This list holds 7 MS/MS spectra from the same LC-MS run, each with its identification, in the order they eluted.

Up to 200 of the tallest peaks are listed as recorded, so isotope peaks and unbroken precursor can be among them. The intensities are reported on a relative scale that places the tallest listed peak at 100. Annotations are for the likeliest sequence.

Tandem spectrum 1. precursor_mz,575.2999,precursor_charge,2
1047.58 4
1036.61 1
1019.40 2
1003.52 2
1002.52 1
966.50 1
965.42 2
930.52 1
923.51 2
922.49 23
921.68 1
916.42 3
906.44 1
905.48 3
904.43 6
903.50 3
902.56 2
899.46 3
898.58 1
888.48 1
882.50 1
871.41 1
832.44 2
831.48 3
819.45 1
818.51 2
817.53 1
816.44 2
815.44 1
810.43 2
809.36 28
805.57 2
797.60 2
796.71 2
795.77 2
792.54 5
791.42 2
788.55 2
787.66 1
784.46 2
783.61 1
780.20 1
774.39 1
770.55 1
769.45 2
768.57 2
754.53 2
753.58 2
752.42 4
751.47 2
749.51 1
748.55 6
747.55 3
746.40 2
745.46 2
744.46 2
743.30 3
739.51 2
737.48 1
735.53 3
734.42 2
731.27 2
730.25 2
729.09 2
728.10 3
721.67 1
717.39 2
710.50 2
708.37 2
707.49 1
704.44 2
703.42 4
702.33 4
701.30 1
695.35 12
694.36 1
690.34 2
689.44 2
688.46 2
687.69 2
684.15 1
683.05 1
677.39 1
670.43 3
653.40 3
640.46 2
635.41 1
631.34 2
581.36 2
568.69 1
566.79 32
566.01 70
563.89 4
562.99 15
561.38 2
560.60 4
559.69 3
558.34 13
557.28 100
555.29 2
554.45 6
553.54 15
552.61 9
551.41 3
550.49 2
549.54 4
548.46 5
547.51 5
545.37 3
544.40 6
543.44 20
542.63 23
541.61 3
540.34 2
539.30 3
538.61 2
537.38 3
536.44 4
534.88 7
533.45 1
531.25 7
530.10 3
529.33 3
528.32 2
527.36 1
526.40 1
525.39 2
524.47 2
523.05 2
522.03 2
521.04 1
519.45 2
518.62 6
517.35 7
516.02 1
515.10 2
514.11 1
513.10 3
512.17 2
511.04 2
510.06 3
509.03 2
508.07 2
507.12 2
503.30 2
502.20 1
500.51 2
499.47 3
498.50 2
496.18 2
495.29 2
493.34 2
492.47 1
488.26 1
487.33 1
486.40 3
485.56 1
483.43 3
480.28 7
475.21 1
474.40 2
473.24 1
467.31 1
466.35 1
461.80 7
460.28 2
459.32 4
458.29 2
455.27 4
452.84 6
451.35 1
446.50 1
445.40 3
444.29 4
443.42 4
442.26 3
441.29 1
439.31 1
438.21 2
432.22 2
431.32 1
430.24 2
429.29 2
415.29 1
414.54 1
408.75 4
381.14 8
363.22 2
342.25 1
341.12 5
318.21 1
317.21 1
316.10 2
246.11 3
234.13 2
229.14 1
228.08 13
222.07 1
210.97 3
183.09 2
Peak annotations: 234.13 [y2]; 381.14 [y3]; 480.28 [y4]; 695.35 [y6]; 809.36 [y7]; 922.49 [y8]; 228.08 [b2]; 341.12 [b3]; 455.27 [b4]; 670.43 [b6]; 769.45 [b7]; 916.42 [b8]; 904.43 [y8-H2O]; 438.21 [b4-NH3]; 653.40 [b6-NH3]; 752.42 [b7-NH3]; 899.46 [b8-NH3]; 566.01 [parent-H2O++]; 753.58 [b7-NH3 isotope]; 770.55 [b7 isotope]; 810.43 [y7 isotope]; 923.51 [y8 isotope]
Best match: LNINNTVM[Oxidation]SK
Conf.: 0.99
Modifications: oxidation on M8
Mass error: -0.6 ppm
Stretches of unproven order: L1-N2, N5-T6, S9-K10

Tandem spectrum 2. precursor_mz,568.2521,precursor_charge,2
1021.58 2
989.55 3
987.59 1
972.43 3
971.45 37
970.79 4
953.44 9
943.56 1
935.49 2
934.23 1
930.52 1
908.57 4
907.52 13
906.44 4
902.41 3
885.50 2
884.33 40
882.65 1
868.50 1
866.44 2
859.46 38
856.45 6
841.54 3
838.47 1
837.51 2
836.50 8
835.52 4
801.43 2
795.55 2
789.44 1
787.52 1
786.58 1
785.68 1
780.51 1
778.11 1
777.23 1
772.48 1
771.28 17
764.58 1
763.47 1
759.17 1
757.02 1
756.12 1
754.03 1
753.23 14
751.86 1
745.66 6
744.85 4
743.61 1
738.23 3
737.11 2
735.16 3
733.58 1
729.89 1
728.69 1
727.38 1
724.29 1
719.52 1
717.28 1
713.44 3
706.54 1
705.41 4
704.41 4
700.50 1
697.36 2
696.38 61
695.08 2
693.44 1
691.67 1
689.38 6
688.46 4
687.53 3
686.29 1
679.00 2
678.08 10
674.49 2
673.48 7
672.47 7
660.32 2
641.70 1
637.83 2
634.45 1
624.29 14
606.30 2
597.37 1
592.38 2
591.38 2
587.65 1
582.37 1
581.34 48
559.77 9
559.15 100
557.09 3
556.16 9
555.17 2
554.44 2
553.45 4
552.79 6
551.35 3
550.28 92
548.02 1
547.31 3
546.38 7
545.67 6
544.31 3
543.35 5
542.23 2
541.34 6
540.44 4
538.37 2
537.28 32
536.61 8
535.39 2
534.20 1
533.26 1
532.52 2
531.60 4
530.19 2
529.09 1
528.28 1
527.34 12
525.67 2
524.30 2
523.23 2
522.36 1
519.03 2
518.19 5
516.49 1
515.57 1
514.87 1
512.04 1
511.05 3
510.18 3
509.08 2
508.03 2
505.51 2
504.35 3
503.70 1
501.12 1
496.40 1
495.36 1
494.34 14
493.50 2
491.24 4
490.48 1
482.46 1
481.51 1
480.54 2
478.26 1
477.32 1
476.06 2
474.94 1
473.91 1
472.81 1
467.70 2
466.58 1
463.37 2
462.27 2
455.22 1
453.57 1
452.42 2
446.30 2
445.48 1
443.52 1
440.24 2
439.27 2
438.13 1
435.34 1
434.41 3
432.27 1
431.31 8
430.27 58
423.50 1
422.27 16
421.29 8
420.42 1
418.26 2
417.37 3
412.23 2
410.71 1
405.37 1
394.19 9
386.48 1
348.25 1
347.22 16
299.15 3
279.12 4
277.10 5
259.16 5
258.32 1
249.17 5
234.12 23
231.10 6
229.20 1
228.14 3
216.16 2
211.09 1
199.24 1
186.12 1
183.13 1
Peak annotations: 234.12 [y2]; 347.22 [y3]; 494.34 [y4]; 581.34 [y5]; 696.38 [y6]; 859.46 [y7]; 430.27 [y7++]; 277.10 [b2]; 440.24 [b3]; 902.41 [b7]; 216.16 [y2-H2O]; 421.29 [y7-H2O++]; 259.16 [b2-H2O]; 422.27 [b3-H2O]; 537.28 [b4-H2O]; 624.29 [b5-H2O]; 771.28 [b6-H2O]; 884.33 [b7-H2O]; 971.45 [b8-H2O]; 249.17 [a2]; 559.15 [parent-H2O++]; 495.36 [y4 isotope]; 538.37 [b4-H2O isotope]; 582.37 [y5 isotope]; 697.36 [y6 isotope]; 885.50 [b7-H2O isotope]; 972.43 [b8-H2O isotope]
Best match: EFYDSM[Oxidation]ISK
Conf.: 0.99
Modifications: oxidation on M6
Mass error: -0.6 ppm
Stretches of unproven order: E1-F2, S8-K9

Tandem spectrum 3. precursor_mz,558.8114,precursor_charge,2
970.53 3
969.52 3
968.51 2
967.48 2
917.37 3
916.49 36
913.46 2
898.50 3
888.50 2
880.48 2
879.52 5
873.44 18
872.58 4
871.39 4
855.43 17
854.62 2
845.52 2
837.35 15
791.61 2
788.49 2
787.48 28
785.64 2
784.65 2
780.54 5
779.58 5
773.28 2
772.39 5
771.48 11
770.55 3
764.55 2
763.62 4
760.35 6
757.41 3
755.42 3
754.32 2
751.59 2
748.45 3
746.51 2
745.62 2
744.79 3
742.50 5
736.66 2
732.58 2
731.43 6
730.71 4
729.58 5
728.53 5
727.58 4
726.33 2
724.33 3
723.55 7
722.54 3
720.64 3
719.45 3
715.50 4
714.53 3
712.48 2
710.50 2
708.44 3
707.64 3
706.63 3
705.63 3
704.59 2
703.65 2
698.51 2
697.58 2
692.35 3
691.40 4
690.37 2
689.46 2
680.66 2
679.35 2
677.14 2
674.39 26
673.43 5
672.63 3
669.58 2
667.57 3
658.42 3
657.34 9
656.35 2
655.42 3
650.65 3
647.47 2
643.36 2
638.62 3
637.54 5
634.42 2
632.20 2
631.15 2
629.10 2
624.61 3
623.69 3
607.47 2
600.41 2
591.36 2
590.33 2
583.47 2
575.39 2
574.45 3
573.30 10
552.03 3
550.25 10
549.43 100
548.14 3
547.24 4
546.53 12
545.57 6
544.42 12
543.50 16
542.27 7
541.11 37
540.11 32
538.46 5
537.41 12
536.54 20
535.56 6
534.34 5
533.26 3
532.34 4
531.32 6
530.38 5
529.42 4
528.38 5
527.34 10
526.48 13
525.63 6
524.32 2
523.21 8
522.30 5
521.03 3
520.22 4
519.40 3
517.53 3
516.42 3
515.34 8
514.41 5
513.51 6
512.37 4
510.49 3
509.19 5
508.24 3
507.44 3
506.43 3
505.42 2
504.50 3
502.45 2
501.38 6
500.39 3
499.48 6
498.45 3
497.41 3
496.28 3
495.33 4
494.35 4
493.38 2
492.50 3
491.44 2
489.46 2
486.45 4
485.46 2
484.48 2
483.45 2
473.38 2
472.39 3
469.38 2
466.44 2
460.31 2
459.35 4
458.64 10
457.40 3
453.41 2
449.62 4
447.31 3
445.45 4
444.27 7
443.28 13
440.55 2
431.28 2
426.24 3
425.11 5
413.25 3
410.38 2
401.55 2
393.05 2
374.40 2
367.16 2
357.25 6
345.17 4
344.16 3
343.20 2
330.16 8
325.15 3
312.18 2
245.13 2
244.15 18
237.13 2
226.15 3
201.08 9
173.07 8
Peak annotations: 244.15 [y2]; 357.25 [y3]; 573.30 [y5]; 674.39 [y6]; 787.48 [y7]; 916.49 [y8]; 515.34 [y9++]; 201.08 [b2]; 330.16 [b3]; 443.28 [b4]; 760.35 [b7]; 873.44 [b8]; 657.34 [y6-NH3]; 312.18 [b3-H2O]; 855.43 [b8-H2O]; 173.07 [a2]; 549.43 [parent-H2O++]; 574.45 [y5 isotope]; 658.42 [y6-NH3 isotope]; 788.49 [y7 isotope]; 917.37 [y8 isotope]
Best match: SLELTESIPK
Conf.: 0.99
Modifications: none
Mass error: +0.8 ppm
Stretches of unproven order: E6-S7, P9-K10

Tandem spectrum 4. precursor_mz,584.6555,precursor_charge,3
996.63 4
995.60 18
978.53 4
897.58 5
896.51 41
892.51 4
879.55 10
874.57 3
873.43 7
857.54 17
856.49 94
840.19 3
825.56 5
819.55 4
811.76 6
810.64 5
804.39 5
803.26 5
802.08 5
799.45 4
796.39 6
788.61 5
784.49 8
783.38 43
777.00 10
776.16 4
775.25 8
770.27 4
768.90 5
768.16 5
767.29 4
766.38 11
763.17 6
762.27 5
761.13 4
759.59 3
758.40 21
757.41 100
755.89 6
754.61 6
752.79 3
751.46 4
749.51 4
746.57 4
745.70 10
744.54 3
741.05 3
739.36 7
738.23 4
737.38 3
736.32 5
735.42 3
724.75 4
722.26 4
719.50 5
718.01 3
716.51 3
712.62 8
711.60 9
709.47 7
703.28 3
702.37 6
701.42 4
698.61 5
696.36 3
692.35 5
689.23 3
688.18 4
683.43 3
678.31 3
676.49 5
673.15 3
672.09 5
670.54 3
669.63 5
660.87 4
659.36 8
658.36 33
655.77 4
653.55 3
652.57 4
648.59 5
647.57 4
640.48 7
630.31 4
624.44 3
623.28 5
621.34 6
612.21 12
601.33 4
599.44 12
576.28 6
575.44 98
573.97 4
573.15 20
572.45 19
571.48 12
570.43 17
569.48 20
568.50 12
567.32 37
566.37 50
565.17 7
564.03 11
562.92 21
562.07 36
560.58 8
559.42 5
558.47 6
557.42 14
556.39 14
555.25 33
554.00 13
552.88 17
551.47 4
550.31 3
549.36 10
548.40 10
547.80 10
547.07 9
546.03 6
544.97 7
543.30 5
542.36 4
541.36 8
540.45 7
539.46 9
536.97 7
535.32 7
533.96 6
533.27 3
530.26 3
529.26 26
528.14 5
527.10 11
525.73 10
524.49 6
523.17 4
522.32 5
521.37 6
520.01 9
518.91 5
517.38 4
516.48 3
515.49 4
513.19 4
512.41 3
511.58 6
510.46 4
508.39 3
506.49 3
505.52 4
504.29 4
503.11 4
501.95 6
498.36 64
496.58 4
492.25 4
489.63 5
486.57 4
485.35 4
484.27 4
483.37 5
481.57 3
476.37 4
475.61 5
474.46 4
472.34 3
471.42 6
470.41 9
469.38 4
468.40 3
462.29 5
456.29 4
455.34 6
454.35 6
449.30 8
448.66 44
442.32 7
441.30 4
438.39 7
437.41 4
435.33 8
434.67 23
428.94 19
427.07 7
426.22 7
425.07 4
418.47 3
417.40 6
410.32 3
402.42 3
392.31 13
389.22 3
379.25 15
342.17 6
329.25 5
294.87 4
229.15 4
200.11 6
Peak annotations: 529.26 [y5]; 658.36 [y6]; 757.41 [y7]; 379.25 [y7++]; 856.49 [y8]; 428.94 [y8++]; 599.44 [y11++]; 777.00 [y14++]; 200.11 [b2]; 555.25 [b5]; 783.38 [b7]; 896.51 [b8]; 448.66 [b8++]; 995.60 [b9]; 498.36 [b9++]; 547.80 [b10++]; 775.25 [b14++]; 530.26 [y5 isotope]; 556.39 [b5 isotope]; 659.36 [y6 isotope]; 758.40 [y7 isotope]; 784.49 [b7 isotope]; 857.54 [y8 isotope]; 897.58 [b8 isotope]; 996.63 [b9 isotope]
Best match: AQELINNIVVEPEVGK
Conf.: 0.99
Modifications: none
Mass error: -1.1 ppm
Stretches of unproven order: A1-Q2, E3-I5, P12-V14, G15-K16

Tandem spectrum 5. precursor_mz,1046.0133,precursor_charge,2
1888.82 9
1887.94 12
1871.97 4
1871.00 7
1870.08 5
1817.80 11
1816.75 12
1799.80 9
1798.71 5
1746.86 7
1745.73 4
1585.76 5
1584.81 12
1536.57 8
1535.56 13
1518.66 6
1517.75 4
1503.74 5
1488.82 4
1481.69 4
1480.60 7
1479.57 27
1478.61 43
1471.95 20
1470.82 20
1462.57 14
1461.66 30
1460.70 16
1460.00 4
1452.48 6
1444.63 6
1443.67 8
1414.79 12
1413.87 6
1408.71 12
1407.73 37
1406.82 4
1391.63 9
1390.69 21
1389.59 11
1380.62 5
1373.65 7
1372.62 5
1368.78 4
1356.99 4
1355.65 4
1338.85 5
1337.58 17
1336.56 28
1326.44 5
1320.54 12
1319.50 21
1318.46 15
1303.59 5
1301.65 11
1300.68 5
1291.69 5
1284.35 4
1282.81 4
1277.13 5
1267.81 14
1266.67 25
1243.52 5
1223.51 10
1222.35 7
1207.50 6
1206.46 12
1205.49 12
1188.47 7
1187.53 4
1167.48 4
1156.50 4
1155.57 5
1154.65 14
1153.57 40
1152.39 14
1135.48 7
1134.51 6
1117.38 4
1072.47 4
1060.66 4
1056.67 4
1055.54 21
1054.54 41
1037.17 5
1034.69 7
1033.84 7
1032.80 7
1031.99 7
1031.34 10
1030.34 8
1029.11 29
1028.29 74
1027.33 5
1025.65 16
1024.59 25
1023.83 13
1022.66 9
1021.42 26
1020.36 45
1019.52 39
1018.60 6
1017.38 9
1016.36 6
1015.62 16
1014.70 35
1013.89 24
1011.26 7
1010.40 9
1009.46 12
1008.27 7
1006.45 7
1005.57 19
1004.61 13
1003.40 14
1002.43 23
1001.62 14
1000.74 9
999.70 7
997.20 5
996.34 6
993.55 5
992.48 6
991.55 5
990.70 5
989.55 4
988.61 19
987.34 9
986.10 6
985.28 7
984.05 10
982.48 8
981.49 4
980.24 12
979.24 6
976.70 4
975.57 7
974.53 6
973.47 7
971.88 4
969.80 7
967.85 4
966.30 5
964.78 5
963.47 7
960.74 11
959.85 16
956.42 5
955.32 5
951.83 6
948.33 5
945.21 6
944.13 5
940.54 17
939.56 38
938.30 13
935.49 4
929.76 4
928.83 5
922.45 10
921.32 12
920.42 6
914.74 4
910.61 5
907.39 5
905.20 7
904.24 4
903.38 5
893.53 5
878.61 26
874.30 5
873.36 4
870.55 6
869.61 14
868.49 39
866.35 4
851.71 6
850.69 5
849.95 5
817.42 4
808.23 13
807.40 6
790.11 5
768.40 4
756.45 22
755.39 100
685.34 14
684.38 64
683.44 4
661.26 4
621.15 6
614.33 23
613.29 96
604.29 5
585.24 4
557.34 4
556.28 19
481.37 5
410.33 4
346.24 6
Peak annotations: 346.24 [y4]; 556.28 [y6]; 613.29 [y7]; 684.38 [y8]; 755.39 [y9]; 868.49 [y10]; 939.56 [y11]; 1054.54 [y12]; 1153.57 [y13]; 1266.67 [y14]; 1470.82 [y16]; 1584.81 [y17]; 878.61 [y19++]; 959.85 [y20++]; 988.61 [y21++]; 621.15 [b6]; 938.30 [b9]; 1152.39 [b11]; 1223.51 [b12]; 1336.56 [b13]; 1407.73 [b14]; 1478.61 [b15]; 1535.56 [b16]; 1745.73 [b18]; 1816.75 [b19]; 1887.94 [b20]; 661.26 [b7-NH3]; 808.23 [b8-NH3]; 921.32 [b9-NH3]; 1019.52 [b10-H2O]; 1020.36 [b10-NH3]; 1205.49 [b12-H2O]; 1206.46 [b12-NH3]; 1318.46 [b13-H2O]; 1319.50 [b13-NH3]; 1389.59 [b14-H2O]; 1460.70 [b15-H2O]; 1461.66 [b15-NH3]; 1518.66 [b16-NH3]; 1798.71 [b19-H2O]; 1799.80 [b19-NH3]; 1009.46 [a10]; 557.34 [y6 isotope]; 614.33 [y7 isotope]; 685.34 [y8 isotope]; 756.45 [y9 isotope]; 869.61 [y10 isotope]; 940.54 [y11 isotope]; 1021.42 [b10-NH3 isotope]; 1055.54 [y12 isotope]; 1154.65 [y13 isotope]; 1207.50 [b12-NH3 isotope]; 1267.81 [y14 isotope]; 1320.54 [b13-NH3 isotope]; 1337.58 [b13 isotope]; 1408.71 [b14 isotope]; 1462.57 [b15-NH3 isotope]; 1471.95 [y16 isotope]; 1479.57 [b15 isotope]; 1536.57 [b16 isotope]; 1585.76 [y17 isotope]; 1817.80 [b19 isotope]; 1888.82 [b20 isotope]
Best match: DGYGNNGM[Oxidation]LVDALAAGPLAAGK
Conf.: 0.99
Modifications: oxidation on M8
Mass error: +0.9 ppm
Stretches of unproven order: G4-N5, G7-M8, P17-L18, G21-K22

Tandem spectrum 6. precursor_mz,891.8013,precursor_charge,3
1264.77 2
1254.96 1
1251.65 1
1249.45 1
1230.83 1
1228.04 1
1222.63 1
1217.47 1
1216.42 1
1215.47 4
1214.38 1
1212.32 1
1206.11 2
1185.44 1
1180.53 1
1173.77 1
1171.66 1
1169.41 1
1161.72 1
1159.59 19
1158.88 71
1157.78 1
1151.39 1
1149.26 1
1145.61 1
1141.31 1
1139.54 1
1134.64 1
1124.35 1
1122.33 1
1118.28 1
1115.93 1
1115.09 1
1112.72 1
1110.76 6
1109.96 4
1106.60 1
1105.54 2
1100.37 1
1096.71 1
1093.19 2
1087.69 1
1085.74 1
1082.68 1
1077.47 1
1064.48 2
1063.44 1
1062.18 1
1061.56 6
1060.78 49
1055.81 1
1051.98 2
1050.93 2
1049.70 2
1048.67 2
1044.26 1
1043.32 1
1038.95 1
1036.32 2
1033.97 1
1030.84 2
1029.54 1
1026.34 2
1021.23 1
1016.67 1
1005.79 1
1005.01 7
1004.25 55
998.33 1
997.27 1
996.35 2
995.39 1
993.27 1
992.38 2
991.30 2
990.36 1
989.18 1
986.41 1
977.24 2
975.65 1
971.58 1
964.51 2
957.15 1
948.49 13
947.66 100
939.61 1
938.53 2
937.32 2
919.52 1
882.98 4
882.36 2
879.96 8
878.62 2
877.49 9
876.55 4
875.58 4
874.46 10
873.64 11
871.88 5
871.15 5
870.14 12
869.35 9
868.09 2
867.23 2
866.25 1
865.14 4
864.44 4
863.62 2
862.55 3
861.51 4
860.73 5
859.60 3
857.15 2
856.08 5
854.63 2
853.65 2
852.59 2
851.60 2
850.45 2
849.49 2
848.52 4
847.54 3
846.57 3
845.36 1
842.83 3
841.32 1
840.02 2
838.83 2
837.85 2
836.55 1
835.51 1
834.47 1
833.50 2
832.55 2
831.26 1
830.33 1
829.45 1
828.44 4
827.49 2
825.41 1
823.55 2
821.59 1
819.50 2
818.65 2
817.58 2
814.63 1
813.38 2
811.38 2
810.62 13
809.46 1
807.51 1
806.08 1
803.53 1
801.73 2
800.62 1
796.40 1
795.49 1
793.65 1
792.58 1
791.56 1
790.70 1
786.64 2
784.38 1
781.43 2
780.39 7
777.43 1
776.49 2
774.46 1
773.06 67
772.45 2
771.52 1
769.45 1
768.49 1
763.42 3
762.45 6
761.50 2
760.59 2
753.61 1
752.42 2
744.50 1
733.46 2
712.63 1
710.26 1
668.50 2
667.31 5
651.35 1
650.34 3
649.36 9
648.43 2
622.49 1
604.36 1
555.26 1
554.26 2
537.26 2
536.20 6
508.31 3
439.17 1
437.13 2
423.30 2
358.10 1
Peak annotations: 848.52 [y16++]; 947.66 [y18++]; 1004.25 [y19++]; 1060.78 [y20++]; 1158.88 [y22++]; 773.06 [y22+++]; 810.62 [y23+++]; 554.26 [b5]; 667.31 [b6]; 780.39 [b7]; 877.49 [b8]; 649.36 [b6-H2O]; 762.45 [b7-H2O]; 869.35 [b16-H2O++ or b16-NH3++]; 650.34 [b6-H2O isotope]; 668.50 [b6 isotope]; 763.42 [b7-H2O isotope]; 781.43 [b7 isotope]; 878.62 [b8 isotope]
Best match: EDLPVLLPTDVEFTGKGESPLTTSK
Conf.: 0.99
Modifications: none
Mass error: +0.9 ppm
Stretches of unproven order: E1-D2, P4-V5, D10-K25

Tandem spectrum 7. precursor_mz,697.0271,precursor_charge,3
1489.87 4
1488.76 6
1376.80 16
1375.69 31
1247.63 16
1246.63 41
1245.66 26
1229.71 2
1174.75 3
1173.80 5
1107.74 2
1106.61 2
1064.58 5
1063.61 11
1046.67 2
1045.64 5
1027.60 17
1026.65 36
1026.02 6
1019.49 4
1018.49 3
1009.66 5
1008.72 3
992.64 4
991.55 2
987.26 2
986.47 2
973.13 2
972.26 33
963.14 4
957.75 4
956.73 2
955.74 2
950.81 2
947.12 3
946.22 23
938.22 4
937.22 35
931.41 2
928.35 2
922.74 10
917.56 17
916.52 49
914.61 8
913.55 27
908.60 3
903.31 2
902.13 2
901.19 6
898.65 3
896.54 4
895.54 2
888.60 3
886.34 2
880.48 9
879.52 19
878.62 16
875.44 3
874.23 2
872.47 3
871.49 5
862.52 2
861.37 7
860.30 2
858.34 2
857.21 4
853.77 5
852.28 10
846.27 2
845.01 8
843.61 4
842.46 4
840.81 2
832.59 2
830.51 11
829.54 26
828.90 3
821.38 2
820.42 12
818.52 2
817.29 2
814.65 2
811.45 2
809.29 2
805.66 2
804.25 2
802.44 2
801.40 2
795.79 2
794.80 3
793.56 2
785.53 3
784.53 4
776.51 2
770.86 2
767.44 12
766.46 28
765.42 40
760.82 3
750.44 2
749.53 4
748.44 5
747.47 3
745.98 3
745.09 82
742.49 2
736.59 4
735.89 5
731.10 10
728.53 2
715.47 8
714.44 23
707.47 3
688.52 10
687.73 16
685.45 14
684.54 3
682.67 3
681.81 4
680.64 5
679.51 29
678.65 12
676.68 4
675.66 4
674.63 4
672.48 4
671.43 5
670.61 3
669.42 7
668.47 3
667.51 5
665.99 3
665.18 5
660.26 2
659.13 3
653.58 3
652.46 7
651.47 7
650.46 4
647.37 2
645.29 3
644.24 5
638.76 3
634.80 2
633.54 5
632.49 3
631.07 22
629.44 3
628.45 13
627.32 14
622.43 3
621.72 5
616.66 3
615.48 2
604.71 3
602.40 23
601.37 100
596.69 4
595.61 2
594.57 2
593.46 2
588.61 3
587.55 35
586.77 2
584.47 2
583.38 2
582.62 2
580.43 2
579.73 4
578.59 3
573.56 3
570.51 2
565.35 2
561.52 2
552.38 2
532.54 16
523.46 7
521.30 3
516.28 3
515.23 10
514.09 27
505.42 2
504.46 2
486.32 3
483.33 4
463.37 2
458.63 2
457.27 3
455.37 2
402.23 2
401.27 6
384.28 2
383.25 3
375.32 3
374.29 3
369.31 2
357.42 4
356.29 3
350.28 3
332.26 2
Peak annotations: 601.37 [y5]; 714.44 [y6]; 829.54 [y7]; 916.52 [y8]; 1063.61 [y9]; 532.54 [y9++]; 946.22 [y17++]; 369.31 [b4]; 483.33 [b5]; 669.42 [b7]; 913.55 [b9]; 1026.65 [b10]; 514.09 [b10++]; 587.55 [b11++]; 631.07 [b12++]; 1375.69 [b13]; 1488.76 [b14]; 745.09 [b14++]; 922.74 [b17++]; 972.26 [b18++]; 937.22 [y17-H2O++]; 679.51 [b13-H2O++]; 602.40 [y5 isotope]; 670.61 [b7 isotope]; 715.47 [y6 isotope]; 830.51 [y7 isotope]; 914.61 [b9 isotope]; 1027.60 [b10 isotope]; 1064.58 [y9 isotope]; 1376.80 [b13 isotope]; 1489.87 [b14 isotope]
Best match: VVGLNSVDELFSDIPEEVK
Conf.: 0.99
Modifications: none
Mass error: -1.5 ppm
Stretches of unproven order: G3-L4, S6-V7, D8-E9, P15-E17

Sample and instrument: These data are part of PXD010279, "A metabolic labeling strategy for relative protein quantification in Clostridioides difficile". Origin (species): Clostridioides difficile 630. The study establishes 15N metabolic labeling for relative protein quantification in Clostridioides difficile 630Δerm. Cytosolic proteomes of cells grown in complex medium (BHI) and two minimal media (CDMM, CDCM), harvested in late exponential and early stationary phase in biological triplicates, were spiked with a 15N-labelled heavy standard and compared with label-free quantification (NSAF, LFQ). Sample details: strain: 630Δerm; material: cells; extract: cytosolic protein fraction; medium: brain heart infusion (BHI) complex medium; time: early stationary phase; internal standard: 15N-labelled cells grown on 15N-CDCM. Proteins were subjected to digestion with trypsin. MS instrument: LTQ Orbitrap Velos | fragmentation: CID. Expect fragment mass errors of up to 0.5 m/z.